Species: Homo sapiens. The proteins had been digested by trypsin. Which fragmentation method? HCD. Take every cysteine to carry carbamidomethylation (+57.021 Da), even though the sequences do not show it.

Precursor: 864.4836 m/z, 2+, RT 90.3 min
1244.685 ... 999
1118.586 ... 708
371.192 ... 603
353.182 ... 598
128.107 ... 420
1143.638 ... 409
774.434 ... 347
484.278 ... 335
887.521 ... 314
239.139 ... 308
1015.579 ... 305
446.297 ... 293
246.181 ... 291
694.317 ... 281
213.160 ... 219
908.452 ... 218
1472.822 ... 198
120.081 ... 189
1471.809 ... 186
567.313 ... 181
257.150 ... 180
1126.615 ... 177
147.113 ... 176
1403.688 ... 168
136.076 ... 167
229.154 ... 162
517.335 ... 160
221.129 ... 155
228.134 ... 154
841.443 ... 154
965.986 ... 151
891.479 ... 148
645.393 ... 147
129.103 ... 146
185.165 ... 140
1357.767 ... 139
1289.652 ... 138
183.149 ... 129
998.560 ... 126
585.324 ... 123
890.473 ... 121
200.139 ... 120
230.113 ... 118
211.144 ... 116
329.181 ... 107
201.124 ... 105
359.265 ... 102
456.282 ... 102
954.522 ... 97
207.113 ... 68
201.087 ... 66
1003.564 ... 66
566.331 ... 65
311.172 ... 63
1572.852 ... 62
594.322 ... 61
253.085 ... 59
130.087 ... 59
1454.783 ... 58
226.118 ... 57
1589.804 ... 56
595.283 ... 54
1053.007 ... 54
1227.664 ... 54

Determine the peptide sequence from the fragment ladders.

With a charge of 2+, the precursor at m/z 864.4836 amounts to 1726.953 Da as a neutral molecule.

y series read C-terminus first; origin at water plus a proton (19.018):
y1 147.113: +128.095 = K
y2 246.181: +99.068 = V
y3 359.265: +113.084 = L/I
y4 446.297: +87.032 = S
y5 517.335: +71.038 = A
y6 645.393: +128.058 = Q
y7 774.434: +129.041 = E
y8 887.521: +113.087 = L/I
y9 1015.579: +128.058 = Q
y10 1143.638: +128.059 = Q
y11 1244.685: +101.047 = T
y12 1357.767: +113.082 = L/I
y13 1471.809: +114.042 = N
y14 1572.852: +101.043 = T
From the end of the y ladder to the whole peptide (MH+): 155.11 = L/I with the terminal +42.01

Reading the b ions from the N-terminus, with a proton (1.007) as the start:
b2 257.150: +256.143 = possibly K + Q (order not shown)
b3 371.192: +114.042 = N
b4 484.278: +113.086 = L/I
b5 585.324: +101.046 = T
b7 841.443: +256.119 = perhaps Q + Q
b8 954.522: +113.079 = L/I

The spectrum matches (ac)-ITNLTQQLEQASIVK, whose calculated mass is 1726.947 Da. Telling L from I takes more than these masses.

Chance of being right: 0.99
What each peak is:
| m/z | ion |
|---|---|
| 147.11 | y1 |
| 246.18 | y2 |
| 359.27 | y3 |
| 446.30 | y4 |
| 517.34 | y5 |
| 645.39 | y6 |
| 774.43 | y7 |
| 887.52 | y8 |
| 1015.58 | y9 |
| 1143.64 | y10 |
| 1244.69 | y11 |
| 1357.77 | y12 |
| 1471.81 | y13 |
| 1572.85 | y14 |
| 257.15 | b2 |
| 371.19 | b3 |
| 484.28 | b4 |
| 585.32 | b5 |
| 841.44 | b7 |
| 954.52 | b8 |
| 129.10 | y1-H2O |
| 130.09 | y1-NH3 |
| 998.56 | y9-NH3 |
| 1126.62 | y10-NH3 |
| 1227.66 | y11-NH3 |
| 1454.78 | y13-NH3 |
| 239.14 | b2-H2O |
| 353.18 | b3-H2O |
| 567.31 | b5-H2O |
| 128.11 | a1 |
| 229.15 | a2 |
| 456.28 | a4 |
| 185.17 | int. IV-CO |
| 200.14 | int. NL-CO |
| 201.12 | int. SI |
| 213.16 | int. IV |
| 228.13 | int. NL |
| 230.11 | int. TQ |
| 311.17 | int. TNL-H2O |
| 329.18 | int. TNL |
| 1472.82 | y13 isotope |